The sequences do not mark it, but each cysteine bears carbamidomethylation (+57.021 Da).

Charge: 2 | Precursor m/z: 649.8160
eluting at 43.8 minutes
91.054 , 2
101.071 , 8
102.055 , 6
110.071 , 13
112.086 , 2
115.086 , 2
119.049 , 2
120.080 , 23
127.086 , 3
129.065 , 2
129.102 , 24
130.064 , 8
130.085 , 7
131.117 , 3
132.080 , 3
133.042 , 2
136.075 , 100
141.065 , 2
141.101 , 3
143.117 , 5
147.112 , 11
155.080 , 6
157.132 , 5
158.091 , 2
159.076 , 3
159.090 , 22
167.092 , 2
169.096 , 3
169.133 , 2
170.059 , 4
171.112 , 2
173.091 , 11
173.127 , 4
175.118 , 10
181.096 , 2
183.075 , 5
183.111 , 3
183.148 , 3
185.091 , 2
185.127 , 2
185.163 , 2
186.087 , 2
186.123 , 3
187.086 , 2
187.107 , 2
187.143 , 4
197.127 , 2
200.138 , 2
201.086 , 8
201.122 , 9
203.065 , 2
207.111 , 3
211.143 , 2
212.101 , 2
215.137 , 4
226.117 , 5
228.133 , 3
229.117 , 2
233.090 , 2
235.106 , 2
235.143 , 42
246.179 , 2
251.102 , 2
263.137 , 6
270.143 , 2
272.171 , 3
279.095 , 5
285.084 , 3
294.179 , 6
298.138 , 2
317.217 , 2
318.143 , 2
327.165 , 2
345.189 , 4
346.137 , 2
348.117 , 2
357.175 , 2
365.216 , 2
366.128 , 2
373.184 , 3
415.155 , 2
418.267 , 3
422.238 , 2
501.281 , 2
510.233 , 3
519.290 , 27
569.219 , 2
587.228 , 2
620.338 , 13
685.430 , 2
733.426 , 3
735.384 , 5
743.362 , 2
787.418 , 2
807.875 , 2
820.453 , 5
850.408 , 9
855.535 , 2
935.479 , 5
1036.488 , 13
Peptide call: EAYDSITPGAFK
Match confidence: very strong
Mods: none
Elemental formula: C59H87N13O20
Theoretical neutral mass: 1297.6190 Da
Explained intensity: 57%
Species: Phaeodactylum tricornutum
Observed mass: 1297.617 Da
Assigned peaks: {"101.071": "internal GA-CO", "102.055": "a1", "120.080": "imm(F)", "127.086": "internal PG-CO", "129.065": "internal GA", "129.102": "y1-H2O", "130.085": "y1-NH3", "136.075": "imm(Y)", "147.112": "y1", "155.080": "internal PG", "173.091": "a2", "173.127": "internal SI-CO", "183.075": "b2-H2O", "183.111": "internal SI-H2O", "187.143": "internal IT-CO", "197.127": "internal IT-H2O", "201.086": "b2", "201.122": "internal SI", "203.065": "internal DS", "207.111": "internal AY-CO", "215.137": "internal IT", "226.117": "internal PGA", "235.106": "internal AY", "251.102": "internal YD-CO", "279.095": "internal YD", "294.179": "y2", "327.165": "internal TPGA", "346.137": "b3-H2O", "348.117": "internal YDS-H2O", "365.216": "y3", "366.128": "internal YDS", "373.184": "internal PGAF", "422.238": "y4", "519.290": "y5", "620.338": "y6", "733.426": "y7", "820.453": "y8", "935.479": "y9"}

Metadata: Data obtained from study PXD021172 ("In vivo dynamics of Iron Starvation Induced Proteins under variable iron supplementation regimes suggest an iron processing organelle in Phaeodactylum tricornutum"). Origin (species): Phaeodactylum tricornutum. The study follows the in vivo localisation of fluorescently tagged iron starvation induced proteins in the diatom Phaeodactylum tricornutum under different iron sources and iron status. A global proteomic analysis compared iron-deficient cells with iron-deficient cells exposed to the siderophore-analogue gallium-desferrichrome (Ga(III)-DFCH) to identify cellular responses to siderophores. Recorded for this sample: material: cells. The protease used was trypsin. Recorded on Q Exactive Plus.